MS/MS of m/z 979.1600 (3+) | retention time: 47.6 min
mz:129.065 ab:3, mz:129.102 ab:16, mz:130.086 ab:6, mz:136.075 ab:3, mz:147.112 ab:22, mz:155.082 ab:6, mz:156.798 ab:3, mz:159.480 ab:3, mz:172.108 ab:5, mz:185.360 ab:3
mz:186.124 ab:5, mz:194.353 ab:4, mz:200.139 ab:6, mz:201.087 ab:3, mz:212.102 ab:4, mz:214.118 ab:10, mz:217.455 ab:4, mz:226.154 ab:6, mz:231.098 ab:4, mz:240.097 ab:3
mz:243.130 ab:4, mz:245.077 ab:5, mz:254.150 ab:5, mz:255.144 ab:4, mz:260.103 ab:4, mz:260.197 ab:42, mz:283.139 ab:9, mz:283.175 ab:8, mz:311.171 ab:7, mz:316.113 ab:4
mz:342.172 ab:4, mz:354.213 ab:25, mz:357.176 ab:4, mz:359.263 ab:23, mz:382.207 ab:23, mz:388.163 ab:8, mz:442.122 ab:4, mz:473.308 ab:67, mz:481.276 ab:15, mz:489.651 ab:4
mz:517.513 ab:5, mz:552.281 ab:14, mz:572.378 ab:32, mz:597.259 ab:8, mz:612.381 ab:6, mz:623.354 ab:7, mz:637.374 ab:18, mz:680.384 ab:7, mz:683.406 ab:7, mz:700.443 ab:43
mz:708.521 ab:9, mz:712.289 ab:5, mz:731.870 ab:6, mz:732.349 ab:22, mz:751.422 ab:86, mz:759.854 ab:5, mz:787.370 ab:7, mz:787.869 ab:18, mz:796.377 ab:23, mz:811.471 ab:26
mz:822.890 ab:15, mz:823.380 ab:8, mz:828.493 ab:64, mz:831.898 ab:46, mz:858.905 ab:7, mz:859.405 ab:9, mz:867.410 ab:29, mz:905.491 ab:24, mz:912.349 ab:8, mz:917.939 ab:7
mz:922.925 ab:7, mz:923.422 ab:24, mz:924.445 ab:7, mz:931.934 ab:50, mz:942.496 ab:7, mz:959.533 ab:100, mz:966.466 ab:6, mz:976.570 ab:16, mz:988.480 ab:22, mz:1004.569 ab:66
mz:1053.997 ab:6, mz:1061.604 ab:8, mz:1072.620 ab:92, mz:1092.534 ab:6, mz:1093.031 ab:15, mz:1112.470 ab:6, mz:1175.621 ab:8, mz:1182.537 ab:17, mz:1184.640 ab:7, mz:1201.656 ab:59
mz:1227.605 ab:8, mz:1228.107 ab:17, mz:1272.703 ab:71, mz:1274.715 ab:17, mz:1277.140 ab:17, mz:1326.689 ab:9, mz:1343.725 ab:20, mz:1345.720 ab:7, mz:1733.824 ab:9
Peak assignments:
ion	m/z
y1 +K	147.112
y2 +L	260.197
y3 +V	359.263
y4 +N	473.308
y5 +V	572.378
y6 +Q	700.443
y7 +Q	828.493
y8 +M	959.533
y9 +L	1072.620
y10 +E	1201.656
y11 +A	1272.703
y12 +A	1343.725
y21 2+	1092.534
b2 +PG	155.082
b3 +V	254.150
b11	1061.604
b15 2+	731.870
b17 2+ +EA	831.898
b18 +A	1733.824
b20 2+ +EL	988.480
b21 2+ +M	1053.997
y1-H2O	129.102
y1-NH3	130.086
y6-NH3	683.406
y7-NH3	811.471
y8-NH3	942.496
y10-NH3	1184.640
y12-NH3	1326.689
b16-NH3 2+	787.869
b18-NH3 2+	858.905
b19-NH3 2+	923.422
a3	226.154
int. VN-CO	186.124
int. EA	201.087
int. NP	212.102
int. VN	214.118
int. DE	245.077
int. PGVG	311.171
int. DEA	316.113
int. MQQ	388.163
b18-NH3 2+ isotope	859.405
y21 2+ isotope	1093.031
Sequence: PGVVRKNPGVGNGDDEAAELMQQVNVLK via the M+1 peak
Estimated confidence: likely, 80%
Close rivals: PGVVRKNPGVGN(+0.98)GDDEAAELMQQVNVLK - long shot, 10%
Protein: Microtubule-associated protein RP/EB family member 1 (MAPRE1, Q15691); Taxon: Homo sapiens; Precursor neutral mass: 2934.458 Da (M+1 peak)

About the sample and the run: The sample was taken from Homo sapiens. The data were collected using HCD fragmentation.